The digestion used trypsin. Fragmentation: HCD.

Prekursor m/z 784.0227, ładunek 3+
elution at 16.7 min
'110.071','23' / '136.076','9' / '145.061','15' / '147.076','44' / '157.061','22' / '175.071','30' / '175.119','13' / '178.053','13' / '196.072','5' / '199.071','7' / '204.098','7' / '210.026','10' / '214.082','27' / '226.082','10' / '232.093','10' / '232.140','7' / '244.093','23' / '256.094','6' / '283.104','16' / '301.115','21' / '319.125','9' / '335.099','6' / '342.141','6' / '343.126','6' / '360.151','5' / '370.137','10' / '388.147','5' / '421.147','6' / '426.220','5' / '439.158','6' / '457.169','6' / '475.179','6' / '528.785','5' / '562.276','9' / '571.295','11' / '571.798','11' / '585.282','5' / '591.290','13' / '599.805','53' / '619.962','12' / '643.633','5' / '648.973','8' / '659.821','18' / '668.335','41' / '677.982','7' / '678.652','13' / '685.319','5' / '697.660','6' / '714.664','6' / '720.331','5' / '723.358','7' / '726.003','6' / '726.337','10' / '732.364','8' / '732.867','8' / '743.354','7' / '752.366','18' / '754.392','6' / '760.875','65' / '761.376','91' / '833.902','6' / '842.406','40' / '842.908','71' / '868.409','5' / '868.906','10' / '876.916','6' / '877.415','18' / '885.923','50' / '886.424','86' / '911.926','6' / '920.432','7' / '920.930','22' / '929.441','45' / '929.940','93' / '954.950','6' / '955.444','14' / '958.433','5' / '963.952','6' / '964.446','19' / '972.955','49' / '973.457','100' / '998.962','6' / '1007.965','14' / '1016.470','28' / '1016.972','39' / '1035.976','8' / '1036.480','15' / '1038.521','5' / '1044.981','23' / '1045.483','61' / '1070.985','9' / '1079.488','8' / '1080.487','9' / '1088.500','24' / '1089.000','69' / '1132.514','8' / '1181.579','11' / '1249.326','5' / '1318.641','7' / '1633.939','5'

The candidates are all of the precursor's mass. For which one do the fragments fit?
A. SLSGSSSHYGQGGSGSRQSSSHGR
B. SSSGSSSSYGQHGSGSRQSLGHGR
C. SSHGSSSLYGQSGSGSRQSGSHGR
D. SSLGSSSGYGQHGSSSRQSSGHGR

The peptide is SSSGSSSSYGQHGSGSRQSLGHGR (B).

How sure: 99%
Fragment annotation: 175.12 y1, 232.14 y2, 426.22 y4, 754.39 y7, 571.30 y11 2+, 599.81 y12 2+, 668.34 y13 2+, 732.36 y14 2+, 760.88 y15 2+, 842.41 y16 2+, 885.92 y17 2+, 929.44 y18 2+, 972.96 y19 2+, 1016.47 y20 2+, 1044.98 y21 2+, 1088.50 y22 2+, 726.00 y22 3+, 175.07 b2, 319.13 b4, 1181.58 y12-NH3, 591.29 y12-NH3 2+, 1318.64 y13-NH3, 659.82 y13-NH3 2+, 723.36 y14-H2O 2+, 752.37 y15-NH3 2+, 876.92 y17-H2O 2+, 877.42 y17-NH3 2+, 920.43 y18-H2O 2+, 920.93 y18-NH3 2+, 963.95 y19-H2O 2+, 964.45 y19-NH3 2+, 1007.97 y20-NH3 2+, 1035.98 y21-H2O 2+, 157.06 b2-H2O, 244.09 b3-H2O, 301.12 b4-H2O, 388.15 b5-H2O, 475.18 b6-H2O, 147.08 a2, 145.06 internal-SG, 214.08 internal-SSG-H2O, 232.09 internal-SSG, 110.07 immonium H, 136.08 immonium Y, 571.80 y11 2+ iso1, 726.34 y22 3+ iso1, 732.87 y14 2+ iso1, 761.38 y15 2+ iso1, 842.91 y16 2+ iso1, 886.42 y17 2+ iso1, 929.94 y18 2+ iso1, 973.46 y19 2+ iso1, 1016.97 y20 2+ iso1, 1036.48 y21-H2O 2+ iso1